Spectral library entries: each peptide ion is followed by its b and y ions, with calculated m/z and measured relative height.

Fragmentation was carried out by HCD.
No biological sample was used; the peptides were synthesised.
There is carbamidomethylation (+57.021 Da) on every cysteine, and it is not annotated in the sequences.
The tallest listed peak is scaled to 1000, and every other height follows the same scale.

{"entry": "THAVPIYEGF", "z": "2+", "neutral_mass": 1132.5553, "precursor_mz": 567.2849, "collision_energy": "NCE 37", "mass_to_charge": [166.09, 223.11, 239.11, 253.64, 310.15, 352.15, 409.22, 506.27, 619.36, 782.42, 911.46, 968.48], "height": [800, 390, 380, 20, 1000, 20, 750, 130, 360, 80, 10, 10], "ann": ["y1+", "y2+", "b2+", "b5++", "b3+", "y3+", "b4+", "b5+", "b6+", "b7+", "b8+", "b9+"]}

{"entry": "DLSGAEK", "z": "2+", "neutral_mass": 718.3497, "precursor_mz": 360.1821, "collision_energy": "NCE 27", "mass_to_charge": [147.11, 229.12, 276.16, 347.19, 404.21, 491.25, 604.33], "height": [130, 140, 80, 50, 170, 1000, 20], "ann": ["y1+", "b2+", "y2+", "y3+", "y4+", "y5+", "y6+"]}

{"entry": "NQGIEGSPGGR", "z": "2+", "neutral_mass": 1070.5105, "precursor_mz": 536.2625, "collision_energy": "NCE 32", "mass_to_charge": [175.12, 243.11, 300.13, 386.21, 413.21, 473.25, 479.24, 530.27, 659.31, 772.39, 829.42], "height": [98, 451, 256, 317, 85, 110, 73, 610, 915, 171, 1000], "ann": ["y1+", "b2+", "b3+", "y4+", "b4+", "y5+", "y10++", "y6+", "y7+", "y8+", "y9+"]}

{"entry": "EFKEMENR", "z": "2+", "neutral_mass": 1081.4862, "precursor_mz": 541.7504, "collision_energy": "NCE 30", "mass_to_charge": [175.12, 277.12, 289.16, 403.69, 405.21, 418.20, 477.23, 534.26, 549.24, 665.30, 678.29, 794.34, 806.38], "height": [120, 20, 290, 600, 30, 210, 290, 50, 710, 40, 1000, 40, 370], "ann": ["y1+", "b2+", "y2+", "y6++", "b3+", "y3+", "y7++", "b4+", "y4+", "b5+", "y5+", "b6+", "y6+"]}

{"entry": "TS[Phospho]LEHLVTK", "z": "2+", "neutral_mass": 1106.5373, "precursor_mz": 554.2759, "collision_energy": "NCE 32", "mass_to_charge": [147.11, 248.16, 269.05, 299.19, 347.23, 363.71, 420.25, 460.31, 597.37, 726.41, 839.50], "height": [710, 1000, 90, 60, 360, 40, 130, 300, 750, 780, 190], "ann": ["y1+", "y2+", "b2+", "y5++", "y3+", "y6++", "y7++", "y4+", "y5+", "y6+", "y7+"]}

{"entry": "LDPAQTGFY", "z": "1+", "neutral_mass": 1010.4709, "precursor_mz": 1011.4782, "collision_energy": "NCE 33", "mass_to_charge": [182.08, 229.12, 326.17, 329.15, 386.17, 397.21, 487.22, 525.27, 615.28, 626.31, 683.34, 783.37, 830.40], "height": [83, 222, 167, 222, 83, 250, 139, 500, 194, 472, 278, 1000, 389], "ann": ["y1+", "b2+", "b3+", "y2+", "y3+", "b4+", "y4+", "b5+", "y5+", "b6+", "b7+", "y7+", "b8+"]}